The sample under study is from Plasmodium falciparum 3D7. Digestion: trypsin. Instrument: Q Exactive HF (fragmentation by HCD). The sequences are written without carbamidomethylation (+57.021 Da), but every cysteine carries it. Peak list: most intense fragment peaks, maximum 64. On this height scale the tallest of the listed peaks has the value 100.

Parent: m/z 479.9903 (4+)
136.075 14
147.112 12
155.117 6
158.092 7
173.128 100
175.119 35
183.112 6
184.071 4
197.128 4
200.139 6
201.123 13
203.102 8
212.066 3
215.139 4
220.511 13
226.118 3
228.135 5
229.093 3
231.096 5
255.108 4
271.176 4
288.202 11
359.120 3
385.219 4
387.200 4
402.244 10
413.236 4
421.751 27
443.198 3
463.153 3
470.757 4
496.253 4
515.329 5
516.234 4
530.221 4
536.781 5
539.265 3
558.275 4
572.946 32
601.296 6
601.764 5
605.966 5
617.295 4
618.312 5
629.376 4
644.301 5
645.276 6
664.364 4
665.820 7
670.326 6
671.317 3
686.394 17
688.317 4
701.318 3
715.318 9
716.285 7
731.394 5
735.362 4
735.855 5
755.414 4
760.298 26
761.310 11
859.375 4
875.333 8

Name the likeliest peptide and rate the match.
TVTEREEDDRGNINIR [0.99]

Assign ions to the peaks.
173.128 -> a2 | 175.119 -> y1 | 572.946 -> y14+++ | 421.751 -> y7++ | 686.394 -> y6 | 201.123 -> b2 | 288.202 -> y2 | 402.244 -> y3 | 203.102 -> int TE-CO | 665.820 -> y11++ | 158.092 -> y1-NH3 | 200.139 -> int NI-CO | 183.112 -> b2-H2O | 601.296 -> y10++ | 515.329 -> y4 | 228.135 -> int NI | 605.966 -> y15+++ | 536.781 -> y9++ | 231.096 -> int TE | 735.362 -> y12-NH3++ | 496.253 -> y12+++ | 413.236 -> y7-NH3++ | 387.200 -> int TER | 271.176 -> y2-NH3 | 385.219 -> y3-NH3 | 470.757 -> y8-NH3++ | 530.221 -> int REED | 629.376 -> y5 | 539.265 -> y13+++ | 443.198 -> int DRGN

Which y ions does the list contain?
y1, y2, y3, y4, y5, y6, y7, y9, y10, y11, y12, y13, y14 and y15.

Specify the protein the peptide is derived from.
Heat shock protein DNAJ homologue Pfj4 (PF3D7_1211400, Q7KQK3), residues 217 to 232.

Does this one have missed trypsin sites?
Cleavage was missed after R5 and R10, for a total of 2.